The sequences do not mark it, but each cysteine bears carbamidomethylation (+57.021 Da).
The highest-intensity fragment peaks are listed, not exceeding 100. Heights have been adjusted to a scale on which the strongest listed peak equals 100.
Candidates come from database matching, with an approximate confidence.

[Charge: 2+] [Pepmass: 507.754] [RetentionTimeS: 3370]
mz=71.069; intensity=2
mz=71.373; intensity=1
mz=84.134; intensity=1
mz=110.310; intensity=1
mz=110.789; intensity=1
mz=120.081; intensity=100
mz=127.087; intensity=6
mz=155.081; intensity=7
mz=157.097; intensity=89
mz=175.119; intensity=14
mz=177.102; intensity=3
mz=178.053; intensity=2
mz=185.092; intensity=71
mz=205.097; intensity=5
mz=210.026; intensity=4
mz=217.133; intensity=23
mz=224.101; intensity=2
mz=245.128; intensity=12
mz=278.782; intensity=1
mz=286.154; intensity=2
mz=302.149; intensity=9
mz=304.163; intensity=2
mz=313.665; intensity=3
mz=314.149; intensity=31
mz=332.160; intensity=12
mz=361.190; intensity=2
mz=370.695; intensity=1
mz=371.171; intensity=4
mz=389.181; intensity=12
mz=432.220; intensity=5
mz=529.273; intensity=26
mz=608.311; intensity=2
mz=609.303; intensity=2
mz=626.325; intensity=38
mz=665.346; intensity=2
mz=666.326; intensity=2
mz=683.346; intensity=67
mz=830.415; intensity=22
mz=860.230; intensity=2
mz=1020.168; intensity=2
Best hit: SPFGPPGAER
Certainty: confident
PTMs: none; Calculated mass: 1013.4930 Da; Share of listed intensity explained: 96%; Bond coverage: 7 of 9; Source protein: Uncharacterized protein (CHLRE_09g417100v5, A8J535)
Explained peaks: 175.119 -> y1 | 304.163 -> y2 | 432.220 -> y4 | 529.273 -> y5 | 626.325 -> y6 | 313.665 -> y6 2+ | 683.346 -> y7 | 830.415 -> y8 | 185.092 -> b2 | 332.160 -> b3 | 389.181 -> b4 | 286.154 -> y2-H2O | 608.311 -> y6-H2O | 609.303 -> y6-NH3 | 666.326 -> y7-NH3 | 314.149 -> b3-H2O | 371.171 -> b4-H2O | 157.097 -> a2 | 361.190 -> a4 | 127.087 -> GP-CO internal | 155.081 -> GP internal | 177.102 -> FG-CO internal | 205.097 -> FG internal | 217.133 -> PF-CO internal | 245.128 -> PF internal | 302.149 -> PFG internal | 120.081 -> imm F

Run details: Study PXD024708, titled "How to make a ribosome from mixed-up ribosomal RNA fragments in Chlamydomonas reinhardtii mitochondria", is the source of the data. The sample was taken from Chlamydomonas reinhardtii. The sample was digested using trypsin. Acquired on Q Exactive.